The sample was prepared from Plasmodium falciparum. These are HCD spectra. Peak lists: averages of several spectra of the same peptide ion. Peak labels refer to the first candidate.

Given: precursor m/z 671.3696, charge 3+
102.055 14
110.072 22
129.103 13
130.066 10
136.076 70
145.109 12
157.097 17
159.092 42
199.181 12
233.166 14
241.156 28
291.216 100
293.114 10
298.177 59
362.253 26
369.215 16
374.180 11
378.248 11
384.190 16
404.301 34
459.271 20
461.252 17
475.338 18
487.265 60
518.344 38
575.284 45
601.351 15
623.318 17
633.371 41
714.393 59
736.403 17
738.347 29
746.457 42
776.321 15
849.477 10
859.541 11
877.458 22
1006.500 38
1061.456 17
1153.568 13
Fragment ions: 291.216 y1 +K[iTRAQ4plex]; 404.301 y2 +L; 518.344 y3 +N; 633.371 y4 +D; 746.457 y5 +L; 859.541 y6 +I; 374.180 b2 +[iTRAQ4plex]-DN; 487.265 b3 +L; 714.393 b5 +IN; 877.458 b6 +Y; 1006.500 b7 +E; 1153.568 b8 +F; 459.271 a3; 293.114 YE internal; 102.055 imm. E; 136.076 imm. Y; 145.109 cleaved tag
Hits: {"[iTRAQ4plex]-DNLINYEFILDNLK[iTRAQ4plex]": "99%"}
Mods: an iTRAQ 4-plex tag on the N-terminus and an iTRAQ 4-plex tag on K14; Elemental formula: C87[13C]6H146N20[15N]2O27; Species: Plasmodium falciparum; Residues whose order the peaks leave open: D1-N2, I4-N5